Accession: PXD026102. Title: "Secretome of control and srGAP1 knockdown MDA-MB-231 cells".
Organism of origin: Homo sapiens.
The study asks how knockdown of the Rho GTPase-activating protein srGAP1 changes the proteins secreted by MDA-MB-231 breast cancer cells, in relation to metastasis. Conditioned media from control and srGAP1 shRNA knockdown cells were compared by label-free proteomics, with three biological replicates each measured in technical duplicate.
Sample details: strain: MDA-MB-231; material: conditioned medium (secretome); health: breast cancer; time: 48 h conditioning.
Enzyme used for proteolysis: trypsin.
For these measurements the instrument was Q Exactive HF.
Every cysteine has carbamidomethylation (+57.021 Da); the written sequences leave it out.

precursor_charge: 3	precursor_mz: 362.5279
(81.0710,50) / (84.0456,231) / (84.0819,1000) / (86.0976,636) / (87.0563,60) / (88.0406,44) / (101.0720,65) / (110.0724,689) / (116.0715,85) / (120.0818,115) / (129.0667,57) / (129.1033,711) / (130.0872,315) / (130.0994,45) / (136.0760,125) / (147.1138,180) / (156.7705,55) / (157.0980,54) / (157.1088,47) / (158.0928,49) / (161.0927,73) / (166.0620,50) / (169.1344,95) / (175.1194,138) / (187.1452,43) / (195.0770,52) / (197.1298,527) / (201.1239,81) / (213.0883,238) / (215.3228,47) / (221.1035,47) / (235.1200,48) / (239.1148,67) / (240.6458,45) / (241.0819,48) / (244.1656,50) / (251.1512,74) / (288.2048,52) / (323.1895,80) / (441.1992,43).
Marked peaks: no ion series assigned
Best hit: unknown